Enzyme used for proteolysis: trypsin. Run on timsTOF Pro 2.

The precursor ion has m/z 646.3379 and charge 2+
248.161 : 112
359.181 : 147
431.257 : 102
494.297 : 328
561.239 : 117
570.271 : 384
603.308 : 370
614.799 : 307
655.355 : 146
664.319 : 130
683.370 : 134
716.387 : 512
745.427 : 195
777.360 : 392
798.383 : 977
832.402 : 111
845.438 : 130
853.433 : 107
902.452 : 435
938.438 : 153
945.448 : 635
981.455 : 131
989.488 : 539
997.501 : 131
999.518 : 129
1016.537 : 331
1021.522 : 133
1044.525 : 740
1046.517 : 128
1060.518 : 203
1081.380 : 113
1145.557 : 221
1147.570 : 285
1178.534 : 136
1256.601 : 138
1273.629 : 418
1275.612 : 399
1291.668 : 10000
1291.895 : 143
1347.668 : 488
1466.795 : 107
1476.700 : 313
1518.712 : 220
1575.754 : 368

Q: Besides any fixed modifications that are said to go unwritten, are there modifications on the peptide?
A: Negative.

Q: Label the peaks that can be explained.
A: 248.161 -> y2 +TK | 494.297 -> y4 +FV | 1021.522 -> y9 | 570.271 -> b5 | 683.370 -> b6 +L | 798.383 -> b7 +D | 945.448 -> b8 +F | 1044.525 -> b9 +V | 1145.557 -> b10 +T | 1291.668 -> precursor

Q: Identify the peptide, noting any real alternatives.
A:
* NRNNALDFVTK, probability 0.99

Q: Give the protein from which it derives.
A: Apolipoprotein B-100 (APOB, P04114), residues 3211 to 3221.